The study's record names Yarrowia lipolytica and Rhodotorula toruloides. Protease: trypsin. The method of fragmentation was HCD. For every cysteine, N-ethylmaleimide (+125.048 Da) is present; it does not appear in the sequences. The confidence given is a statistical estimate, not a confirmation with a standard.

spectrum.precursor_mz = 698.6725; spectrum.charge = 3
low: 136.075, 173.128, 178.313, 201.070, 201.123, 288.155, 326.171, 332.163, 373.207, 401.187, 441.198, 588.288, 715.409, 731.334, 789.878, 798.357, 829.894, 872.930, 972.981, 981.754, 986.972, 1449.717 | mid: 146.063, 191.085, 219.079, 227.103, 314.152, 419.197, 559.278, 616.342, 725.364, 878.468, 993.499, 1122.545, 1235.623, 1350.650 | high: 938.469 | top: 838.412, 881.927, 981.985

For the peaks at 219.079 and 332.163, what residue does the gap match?
The distance between the peaks is 113.084, which fits the residue mass of leucine or isoleucine (L/I), 113.084.

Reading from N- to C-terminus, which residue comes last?
K, lysine.

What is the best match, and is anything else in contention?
{"MSISPEVDLEDYVSRPEK": "99%"}

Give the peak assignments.
136.075 immonium Y, 173.128 internal-SI-CO, 191.085 a2, 201.070 b2-H2O, 201.123 internal-SI, 219.079 b2, 227.103 internal-PE, 288.155 internal-SIS, 314.152 b3-H2O, 326.171 internal-PEV, 332.163 b3, 373.207 y3, 401.187 b4-H2O, 419.197 b4, 441.198 internal-PEVD, 588.288 y15+++, 616.342 y5, 715.409 y6, 725.364 y12++, 789.878 y13++, 829.894 y14-NH3++, 838.412 y14++, 872.930 y15-H2O++, 878.468 y7, 881.927 y15++, 938.469 y16++, 972.981 y17-H2O++, 981.985 y17++, 993.499 y8, 1122.545 y9, 1235.623 y10, 1350.650 y11, 1449.717 y12